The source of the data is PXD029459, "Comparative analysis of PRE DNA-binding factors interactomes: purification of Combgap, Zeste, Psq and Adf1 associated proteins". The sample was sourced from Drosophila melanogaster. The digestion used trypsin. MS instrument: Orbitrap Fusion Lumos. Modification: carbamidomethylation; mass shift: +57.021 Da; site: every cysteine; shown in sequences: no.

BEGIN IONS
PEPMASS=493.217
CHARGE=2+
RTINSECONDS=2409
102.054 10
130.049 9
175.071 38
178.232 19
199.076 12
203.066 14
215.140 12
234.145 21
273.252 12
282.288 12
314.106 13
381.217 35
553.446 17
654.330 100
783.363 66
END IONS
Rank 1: DSESWFSK
Posterior probability: 98%
Formula: C44H60N10O16
Calculated monoisotopic mass: 984.4189 Da
Intensity explained: 73%
Protein match: Protein NipSnap (Nipsnap, Q9VXK0)
Protein positions: 29-36
What each peak is:
234.15  y2
381.22  y3
654.33  y5
783.36  y6
203.07  b2
175.07  a2
102.05  immonium E